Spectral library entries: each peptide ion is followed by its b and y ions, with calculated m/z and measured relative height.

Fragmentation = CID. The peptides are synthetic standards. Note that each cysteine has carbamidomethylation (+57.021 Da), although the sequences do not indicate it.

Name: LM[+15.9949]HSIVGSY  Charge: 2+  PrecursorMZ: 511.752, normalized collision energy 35
182.08 0.70 y1; 243.11 0.03 b4++; 261.13 0.02 b2; 269.11 0.30 y2; 326.13 0.36 y3;
349.19 0.01 b6++; 398.19 0.21 b3; 421.22 0.62 b8++; 425.20 0.27 y4; 455.21 0.03 y8++;
485.22 0.05 b4; 538.29 0.02 y5; 598.30 0.29 b5; 625.32 0.02 y6; 697.37 1.00 b6;
754.39 0.22 b7; 762.38 0.03 y7; 841.42 0.52 b8; 909.41 0.01 y8

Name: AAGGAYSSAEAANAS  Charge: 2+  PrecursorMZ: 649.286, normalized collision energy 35
257.12 0.06 b4; 291.13 0.25 y3; 328.16 0.21 b5; 362.17 0.14 y4; 433.20 0.29 y5;
491.22 0.34 b6; 562.25 0.31 y6; 578.26 0.63 b7; 633.28 0.15 y7; 665.29 0.09 b8;
720.32 0.13 y8; 736.33 0.25 b9; 807.35 0.29 y9; 865.37 0.56 b10; 936.41 0.47 b11;
970.41 0.12 y10; 1007.44 1.00 b12; 1041.45 0.01 y11; 1098.47 0.01 y12; 1121.49 0.39 b13;
1155.49 0.01 y13; 1192.52 0.05 b14

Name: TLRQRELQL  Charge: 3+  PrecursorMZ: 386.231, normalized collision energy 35
132.10 0.18 y1; 186.12 0.01 b3++; 215.14 0.05 b2; 250.15 0.01 b4++; 260.16 0.02 y2;
328.20 0.03 b5++; 329.70 0.01 y5++; 371.24 0.15 b3; 373.24 0.01 y3; 392.72 0.05 b6++;
449.27 0.66 b7++; 471.78 0.07 y7++; 502.29 0.01 y4; 513.30 1.00 b8++; 528.32 0.01 y8++;
655.40 0.01 b5; 658.39 0.01 y5; 784.44 0.01 b6

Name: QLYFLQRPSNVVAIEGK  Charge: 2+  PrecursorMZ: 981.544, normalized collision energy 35
333.18 0.22 y3; 405.21 0.13 b3; 415.24 0.01 y8++; 446.26 0.32 y4; 507.28 0.07 y10++;
517.30 0.63 y5; 552.28 0.07 b4; 567.31 0.03 b9++; 585.34 0.06 y11++; 616.37 0.29 y6;
624.33 0.03 b10++; 649.36 0.04 y12++; 665.37 0.42 b5; 673.86 0.31 b11++; 715.43 0.25 y7;
723.40 0.32 b12++; 758.92 0.58 b13++; 779.44 0.21 y14++; 793.42 0.17 b6; 815.46 0.09 b14++;
829.48 0.16 y8; 860.97 0.46 y15++; 879.98 0.15 b15++; 908.49 0.28 b16++; 916.51 0.08 y9;
917.51 0.23 y16++; 949.53 1.00 b7; 1013.56 0.54 y10; 1133.61 0.10 b9; 1169.66 0.29 y11;
1247.65 0.11 b10; 1297.72 0.11 y12; 1346.72 0.32 b11; 1410.81 0.13 y13; 1445.79 0.77 b12;
1516.83 0.55 b13; 1557.87 0.13 y14; 1629.91 0.62 b14; 1720.94 0.07 y15; 1758.95 0.43 b15;
1815.98 0.02 b16; 1834.02 0.08 y16

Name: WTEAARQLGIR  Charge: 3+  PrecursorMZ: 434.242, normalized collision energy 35
173.12 0.01 y3++; 175.12 0.01 y1; 229.66 0.01 y4++; 288.13 0.11 b2; 288.20 0.11 y2;
293.69 0.01 y5++; 345.22 0.16 y3; 358.18 0.02 b6++; 371.74 0.09 y6++; 407.26 0.12 y7++;
417.18 0.01 b3; 442.77 0.24 y8++; 458.31 0.03 y4; 478.75 0.02 b8++; 488.21 0.01 b4;
507.26 1.00 b9++; 507.30 1.00 y9++; 557.82 0.47 y10++; 559.25 0.01 b5; 563.80 0.01 b10++;
586.37 0.04 y5; 715.35 0.01 b6

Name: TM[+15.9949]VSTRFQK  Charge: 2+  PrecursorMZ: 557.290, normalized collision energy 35
249.09 0.39 b2; 275.17 0.05 y2; 289.67 0.01 y4++; 340.20 0.01 y5++; 346.67 0.03 b6++;
348.16 0.20 b3; 383.71 0.06 y6++; 420.21 0.02 b7++; 422.24 0.13 y3; 433.25 0.28 y7++;
435.19 0.07 b4; 484.24 0.18 b8++; 506.77 0.17 y8++; 536.24 0.18 b5; 578.34 0.09 y4;
679.39 0.21 y5; 692.34 0.15 b6; 766.42 0.85 y6; 839.41 0.16 b7; 865.49 1.00 y7;
967.47 0.50 b8; 1012.52 0.01 y8

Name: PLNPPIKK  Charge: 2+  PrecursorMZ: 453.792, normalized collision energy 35
147.11 0.05 y1; 211.14 0.35 b2; 243.18 0.01 y4++; 275.21 0.02 y2; 291.70 0.01 y5++;
325.19 0.49 b3; 348.72 0.08 y6++; 380.74 0.01 b7++; 388.29 0.02 y3; 405.27 0.11 y7++;
422.24 0.08 b4; 485.34 0.06 y4; 519.29 0.01 b5; 582.40 0.84 y5; 632.38 0.09 b6;
696.44 1.00 y6; 760.47 0.15 b7; 809.52 0.10 y7

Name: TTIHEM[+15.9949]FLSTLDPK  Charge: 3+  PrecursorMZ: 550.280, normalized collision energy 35
180.10 0.01 y3++; 203.10 0.03 b2; 227.13 0.02 b4++; 236.64 0.01 y4++; 244.17 0.50 y2;
287.17 0.01 y5++; 291.65 0.01 b5++; 316.19 0.01 b3; 330.68 0.05 y6++; 359.19 0.04 y3;
365.17 0.02 b6++; 387.22 0.03 y7++; 438.70 0.13 b7++; 453.25 0.02 b4; 460.76 0.02 y8++;
472.28 0.14 y4; 534.28 0.02 y9++; 538.76 0.80 b9++; 573.32 0.17 y5; 582.29 0.01 b5;
589.28 0.03 b10++; 598.80 0.01 y10++; 645.82 0.03 b11++; 660.36 1.00 y6; 667.33 0.02 y11++;
703.34 0.70 b12++; 723.87 0.43 y12++; 729.32 0.05 b6; 751.86 0.01 b13++; 773.44 0.06 y7;
774.39 0.05 y13++; 876.39 0.20 b7; 920.51 0.02 y8; 989.48 0.15 b8; 1067.54 0.01 y9;
1076.51 0.03 b9; 1177.56 0.01 b10; 1196.59 0.01 y10; 1290.64 0.01 b11; 1333.65 0.01 y11

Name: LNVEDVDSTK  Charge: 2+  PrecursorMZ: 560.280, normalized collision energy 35
228.13 0.51 b2; 248.16 0.01 y2; 275.15 0.01 y5++; 327.20 0.23 b3; 335.19 0.08 y3;
397.18 0.01 y7++; 446.72 0.07 y8++; 450.22 0.19 y4; 456.25 0.09 b4; 503.74 0.04 y9++;
549.29 0.11 y5; 571.27 0.02 b5; 664.31 0.46 y6; 670.34 0.06 b6; 785.37 0.06 b7;
793.36 0.81 y7; 872.40 0.01 b8; 892.43 1.00 y8; 973.45 0.01 b9; 1006.47 0.09 y9

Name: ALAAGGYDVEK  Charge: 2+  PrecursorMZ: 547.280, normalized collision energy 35
185.13 0.22 b2; 256.17 0.32 b3; 276.16 0.04 y2; 327.16 0.26 y5++; 327.20 0.26 b4;
375.22 0.02 y3; 384.18 0.16 y7++; 384.22 0.16 b5; 419.70 0.01 y8++; 441.25 0.05 b6;
455.22 0.37 y9++; 490.25 0.06 y4; 511.76 0.05 y10++; 604.31 0.03 b7; 653.31 0.08 y5;
710.34 0.31 y6; 719.34 0.01 b8; 767.36 1.00 y7; 818.40 0.05 b9; 838.39 0.50 y8;
909.43 0.87 y9; 947.45 0.09 b10; 1022.52 0.01 y10

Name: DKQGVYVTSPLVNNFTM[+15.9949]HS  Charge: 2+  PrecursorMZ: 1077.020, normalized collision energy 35
372.19 0.05 b3; 390.14 0.03 y3; 429.21 0.02 b4; 491.19 0.06 y4; 528.28 0.19 b5;
538.27 0.01 b10++; 588.28 0.01 y10++; 638.26 0.06 y5; 644.35 0.01 b12++; 682.32 0.01 y12++;
691.34 0.20 b6; 701.37 0.01 b13++; 731.85 0.02 y13++; 752.30 0.11 y6; 758.39 0.02 b14++;
790.41 0.43 b7; 813.39 0.01 y14++; 866.35 0.46 y7; 882.45 0.03 b16++; 891.43 0.34 y16++;
891.46 0.34 b8; 955.46 0.18 y17++; 955.97 0.18 b17++; 965.41 0.18 y8; 978.49 0.50 b9;
1024.50 0.51 b18++; 1075.54 0.01 b10; 1078.50 0.01 y9; 1175.55 1.00 y10; 1188.63 0.11 b11;
1262.58 0.62 y11; 1287.69 0.33 b12; 1363.63 0.79 y12; 1401.74 0.08 b13; 1462.70 0.37 y13;
1515.78 0.05 b14; 1625.76 0.44 y14; 1662.85 0.07 b15; 1724.83 0.03 y15; 1763.90 0.05 b16;
1781.85 0.10 y16; 1909.91 0.01 y17; 1910.93 0.05 b17

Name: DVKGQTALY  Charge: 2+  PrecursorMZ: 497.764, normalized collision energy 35
182.08 0.41 y1; 215.10 0.07 b2; 295.17 0.25 y2; 315.17 0.01 b6++; 343.20 0.05 b3;
350.68 0.07 b7++; 366.20 0.03 y3; 390.72 0.01 y7++; 400.22 0.01 b4; 407.23 0.34 b8++;
440.25 0.01 y8++; 467.25 0.08 y4; 528.28 0.09 b5; 595.31 0.01 y5; 629.33 0.05 b6;
652.33 0.07 y6; 700.36 0.41 b7; 780.43 0.21 y7; 813.45 1.00 b8